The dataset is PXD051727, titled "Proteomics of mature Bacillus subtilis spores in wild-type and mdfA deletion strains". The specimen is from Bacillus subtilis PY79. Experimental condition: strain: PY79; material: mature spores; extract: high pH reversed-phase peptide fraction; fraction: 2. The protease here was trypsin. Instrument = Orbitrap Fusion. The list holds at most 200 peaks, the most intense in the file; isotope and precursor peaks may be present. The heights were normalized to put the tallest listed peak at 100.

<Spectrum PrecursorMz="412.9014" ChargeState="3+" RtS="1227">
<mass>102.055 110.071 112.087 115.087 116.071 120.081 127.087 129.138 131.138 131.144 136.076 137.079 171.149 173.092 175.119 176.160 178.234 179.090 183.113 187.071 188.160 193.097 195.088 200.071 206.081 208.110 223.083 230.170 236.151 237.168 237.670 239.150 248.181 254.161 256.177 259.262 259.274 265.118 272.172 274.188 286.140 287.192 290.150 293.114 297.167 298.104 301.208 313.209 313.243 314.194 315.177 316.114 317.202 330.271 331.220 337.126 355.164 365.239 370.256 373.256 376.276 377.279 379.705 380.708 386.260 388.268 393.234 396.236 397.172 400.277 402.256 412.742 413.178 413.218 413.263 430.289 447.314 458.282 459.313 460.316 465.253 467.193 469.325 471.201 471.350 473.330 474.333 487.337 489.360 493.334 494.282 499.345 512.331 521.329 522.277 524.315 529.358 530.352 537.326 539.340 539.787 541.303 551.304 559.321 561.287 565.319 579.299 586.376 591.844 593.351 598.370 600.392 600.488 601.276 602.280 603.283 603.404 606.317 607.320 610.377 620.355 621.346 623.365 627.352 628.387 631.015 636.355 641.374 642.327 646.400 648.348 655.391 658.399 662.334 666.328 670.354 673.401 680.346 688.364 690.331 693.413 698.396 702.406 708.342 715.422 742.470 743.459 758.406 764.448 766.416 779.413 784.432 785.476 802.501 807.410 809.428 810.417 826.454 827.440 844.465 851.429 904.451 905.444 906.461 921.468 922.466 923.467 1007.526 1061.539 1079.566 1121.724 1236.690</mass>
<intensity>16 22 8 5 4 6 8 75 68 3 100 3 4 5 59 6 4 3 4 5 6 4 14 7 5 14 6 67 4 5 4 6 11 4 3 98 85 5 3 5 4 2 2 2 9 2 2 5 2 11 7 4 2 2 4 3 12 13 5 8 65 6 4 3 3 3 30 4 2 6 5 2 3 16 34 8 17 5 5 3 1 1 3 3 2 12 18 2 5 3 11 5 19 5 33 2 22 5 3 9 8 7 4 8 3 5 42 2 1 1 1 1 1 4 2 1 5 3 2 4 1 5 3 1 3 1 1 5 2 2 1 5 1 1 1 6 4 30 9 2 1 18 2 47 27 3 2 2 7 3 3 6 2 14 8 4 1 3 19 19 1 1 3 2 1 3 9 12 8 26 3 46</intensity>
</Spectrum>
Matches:
* [TMT6plex]-YEGEVVRR (prob. 0.99)
Mods: a TMT 6/10/11-plex tag on the N-terminus
Calculated mass: 1235.6825 Da
Share of listed intensity explained: 48%
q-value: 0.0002
Source protein: Large ribosomal subunit protein uL6 (rplF, P46898)
Residues: 165-172
Organism: Bacillus subtilis
Order not fixed by the main ion series: none
Peak annotations: 102.055 -> immonium E; 112.087 -> immonium R-NH3; 129.138 -> reporter; 131.138 -> reporter; 131.144 -> reporter; 136.076 -> immonium Y; 137.079 -> immonium Y isotope; 175.119 -> y1+; 230.170 -> cleaved tag; 286.140 -> internal-GEV; 298.104 -> internal-EGE-H2O; 313.209 -> y2-H2O+; 314.194 -> y2-NH3+; 316.114 -> internal-EGE; 331.220 -> y2+; 365.239 -> a1+; 393.234 -> b1+; 430.289 -> y3+; 494.282 -> a2+; 512.331 -> y4-NH3+; 522.277 -> b2+; 529.358 -> y4+; 551.304 -> a3+; 561.287 -> b3-H2O+; 579.299 -> b3+; 641.374 -> y5-NH3+; 658.399 -> y5+; 680.346 -> a4+; 690.331 -> b4-H2O+; 698.396 -> y6-NH3+; 708.342 -> b4+; 715.422 -> y6+; 779.413 -> a5+; 807.410 -> b5+; 826.454 -> y7-H2O+; 827.440 -> y7-NH3+; 844.465 -> y7+; 1236.690 -> prec+